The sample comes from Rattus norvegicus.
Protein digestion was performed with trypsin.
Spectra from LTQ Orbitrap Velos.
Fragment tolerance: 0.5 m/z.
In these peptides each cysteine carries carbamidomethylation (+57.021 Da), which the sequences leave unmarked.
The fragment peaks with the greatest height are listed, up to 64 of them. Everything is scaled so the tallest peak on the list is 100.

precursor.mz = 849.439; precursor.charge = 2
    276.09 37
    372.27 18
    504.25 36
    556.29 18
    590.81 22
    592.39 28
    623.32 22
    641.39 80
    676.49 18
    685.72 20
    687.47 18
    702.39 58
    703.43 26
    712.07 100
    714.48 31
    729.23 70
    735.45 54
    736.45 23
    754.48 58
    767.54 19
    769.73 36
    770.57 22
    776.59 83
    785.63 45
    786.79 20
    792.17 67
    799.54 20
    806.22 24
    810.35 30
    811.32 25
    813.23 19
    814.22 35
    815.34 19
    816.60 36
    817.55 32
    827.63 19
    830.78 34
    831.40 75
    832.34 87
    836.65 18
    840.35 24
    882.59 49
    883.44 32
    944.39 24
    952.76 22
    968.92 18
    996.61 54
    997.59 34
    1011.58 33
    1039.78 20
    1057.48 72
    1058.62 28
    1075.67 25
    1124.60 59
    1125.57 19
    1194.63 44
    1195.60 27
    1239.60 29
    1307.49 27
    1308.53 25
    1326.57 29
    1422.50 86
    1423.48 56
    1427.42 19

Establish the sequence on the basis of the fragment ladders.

Taking the precursor at m/z 849.439 with its charge of 2+, we get a neutral mass of 1696.863 Da.

y ions: C-terminus first, starting mass water plus a proton (19.018):
y2 276.09: +257.07 = a gap that may be A + W, or C(+57.02) + P, or E + K/Q, or R + T (this step gives no order)
y4 504.25: +228.16 = a gap that may be D + L/I, or E + V, or M + P, or N + N (this step gives no order)
y5 641.39: +137.14 = H
y6 754.48: +113.09 = L/I
y7 882.59: +128.11 = K/Q
y8 1011.58: +128.99 = E
y9 1124.60: +113.02 = L/I
y10 1239.60: +115.00 = D
y11 1326.57: +86.97 = S
Taking the last y ion from MH+ leaves 371.30 = a gap (residues unknown)

In the b series, reading runs from the N-terminus and begins at a proton (1.007):
b? 372.27: +371.26 = a gap (residues unknown)
b? 687.47: +315.20 = a gap that may be E + W (this step gives no order)
b? 944.39: +256.92 = a gap that may be A + W, or C(+57.02) + P, or E + K/Q, or R + T (this step gives no order)
b? 1057.48: +113.09 = L/I
b? 1194.63: +137.15 = H
b? 1307.49: +112.86 = L/I
From the end of the b ladder to the whole peptide (MH+, less water): 372.37 = tentatively W + W

b 1307.49 plus y 276.09 differs from the neutral mass plus two protons by 115.30 = D

Putting the steps together: <371.26>SDLE(K/Q)LHLD<257.07>. This is not a full sequence. L = Leu or Ile.

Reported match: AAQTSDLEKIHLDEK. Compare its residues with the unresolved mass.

371.26: AAQT, 371.180 by calculation
257.07: EK, 257.138 by calculation
Total: 1696.863 Da calculated, 1696.863 Da from the precursor.

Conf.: 99%
Peak identities: y2 = 276.09, b4 = 372.27, y4 = 504.25, b6-H2O = 556.29, y5-H2O = 623.32, y5 = 641.39, b7 = 687.47, b13²⁺ = 712.07, y12²⁺ = 714.48, y6 = 754.48, b14²⁺ = 776.59, y14²⁺ = 814.22, parent-H2O²⁺ = 840.35, y7 = 882.59, y7 iso1 = 883.44, b9 = 944.39, y8 = 1011.58, b10 = 1057.48, b10 iso1 = 1058.62, y9 = 1124.60, y9 iso1 = 1125.57, b11 = 1194.63, b11 iso1 = 1195.60, y10 = 1239.60, b12 = 1307.49, b12 iso1 = 1308.53, y11 = 1326.57